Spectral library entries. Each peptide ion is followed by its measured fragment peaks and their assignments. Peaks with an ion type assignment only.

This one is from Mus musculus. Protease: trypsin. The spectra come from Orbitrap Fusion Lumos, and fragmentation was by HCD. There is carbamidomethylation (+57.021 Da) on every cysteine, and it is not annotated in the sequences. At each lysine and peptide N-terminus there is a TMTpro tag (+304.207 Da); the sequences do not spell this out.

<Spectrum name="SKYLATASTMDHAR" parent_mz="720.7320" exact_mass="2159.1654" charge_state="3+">
<masses>110.071 136.075 175.119 246.156 305.215 366.188 383.215 392.246 412.778 494.310 498.244 550.854 586.370 636.894 817.365 888.400 889.487 889.985 989.446 1060.480 1173.573</masses>
<heights>143 65 325 69 121 54 999 61 72 139 86 108 92 57 97 80 105 142 150 255 83</heights>
<label>"imm(H)" "imm(Y)" "y1" "y2" "cleaved tag" "y3-NH3" "y3" "b1" "b2++" "b3++" "y4" "b4++" "b5++" "b6++" "y7" "y8" "b11++" "b11++ M+1" "y9" "y10" "y11"</label>
</Spectrum>
Posterior probability: 99%

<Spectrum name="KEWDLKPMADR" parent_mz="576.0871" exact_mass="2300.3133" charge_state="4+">
<masses>175.119 305.215 369.262 433.786 567.836 571.690 572.249 584.334 589.278 709.741 718.394 1134.659</masses>
<heights>999 227 94 160 538 315 100 406 449 260 171 89</heights>
<label>"y1" "cleaved tag" "b1++" "b2++" "y7++" "b6+++" "y5-NH3" "b4++" "y5" "b10+++" "y9++" "y7"</label>
</Spectrum>
Posterior probability: 98%